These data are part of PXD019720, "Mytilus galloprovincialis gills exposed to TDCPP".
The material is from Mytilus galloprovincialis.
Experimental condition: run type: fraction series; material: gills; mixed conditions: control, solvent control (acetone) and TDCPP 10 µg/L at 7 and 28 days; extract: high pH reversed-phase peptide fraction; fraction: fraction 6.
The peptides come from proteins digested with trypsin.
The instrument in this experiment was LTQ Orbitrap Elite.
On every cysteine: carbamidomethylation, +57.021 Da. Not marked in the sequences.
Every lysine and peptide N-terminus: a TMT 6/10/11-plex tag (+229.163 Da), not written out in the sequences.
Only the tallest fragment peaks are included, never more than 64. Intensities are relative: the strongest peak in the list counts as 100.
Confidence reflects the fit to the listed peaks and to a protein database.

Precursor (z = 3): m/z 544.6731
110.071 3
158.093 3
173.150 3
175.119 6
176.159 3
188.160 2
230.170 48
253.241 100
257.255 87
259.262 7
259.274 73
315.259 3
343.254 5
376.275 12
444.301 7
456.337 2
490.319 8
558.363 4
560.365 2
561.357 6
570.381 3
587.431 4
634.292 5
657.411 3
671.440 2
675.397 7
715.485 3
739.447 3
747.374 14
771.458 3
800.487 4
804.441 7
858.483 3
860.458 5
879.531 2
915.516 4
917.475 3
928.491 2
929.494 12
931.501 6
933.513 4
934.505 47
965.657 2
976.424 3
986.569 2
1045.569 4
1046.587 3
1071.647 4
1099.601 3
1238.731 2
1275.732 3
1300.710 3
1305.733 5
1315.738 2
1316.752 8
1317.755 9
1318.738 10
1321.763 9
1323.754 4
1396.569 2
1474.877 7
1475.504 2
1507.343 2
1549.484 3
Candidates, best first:
  KQIENANK, 90%
Modifications: only the fixed ones
Error: -0.0 ppm
Cleavages seen: 7 of 7
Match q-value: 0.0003
Source protein: C-1-tetrahydrofolate synthase, cytoplasmic (MGAL_10B025990, A0A8B6GBK5)
Position in protein: 738-745
Precursor neutral mass: 1630.997 Da
Fragment annotation: cleaved tag 230.170, y1 376.275, y2 490.319, y3 561.357, b1 587.431, y4 675.397, b2 715.485, y5 804.441, b5 1071.647, b7-H2O 1238.731